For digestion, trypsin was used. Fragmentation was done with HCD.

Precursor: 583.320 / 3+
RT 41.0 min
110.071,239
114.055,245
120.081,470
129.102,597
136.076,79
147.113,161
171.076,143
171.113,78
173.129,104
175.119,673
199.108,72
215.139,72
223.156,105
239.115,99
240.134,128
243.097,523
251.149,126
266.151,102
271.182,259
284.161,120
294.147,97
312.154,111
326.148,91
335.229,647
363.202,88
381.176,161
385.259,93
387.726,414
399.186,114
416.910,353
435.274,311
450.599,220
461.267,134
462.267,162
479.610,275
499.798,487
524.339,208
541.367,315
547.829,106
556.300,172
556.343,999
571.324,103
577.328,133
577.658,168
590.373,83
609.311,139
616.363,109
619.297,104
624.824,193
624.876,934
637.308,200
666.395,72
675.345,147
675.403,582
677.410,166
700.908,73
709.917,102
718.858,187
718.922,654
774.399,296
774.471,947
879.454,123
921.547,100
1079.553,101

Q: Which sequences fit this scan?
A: [Gln->pyro-Glu]-QSLSTHLEAEKPLRR (high, 99%)

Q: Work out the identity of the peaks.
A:
y1: 175.119
y4: 541.367
y4++: 271.182
y5++: 335.229
y7++: 435.274
y8++: 499.798
y9++: 556.343
b3: 312.154
b4: 399.186
y4-NH3: 524.339
y9-NH3++: 547.829
b3-H2O: 294.147
b4-H2O: 381.176
a2: 171.076
a3: 284.161
int(STH): 326.148
imm. H: 110.071

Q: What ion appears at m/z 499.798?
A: That's y8++ at m/z 499.798, in other words the last 8 residues (EAEKPLRR), charge 2+.

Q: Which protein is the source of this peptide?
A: bMERB domain-containing protein 1 (BMERB1, Q96MC5), residues 5 to 19.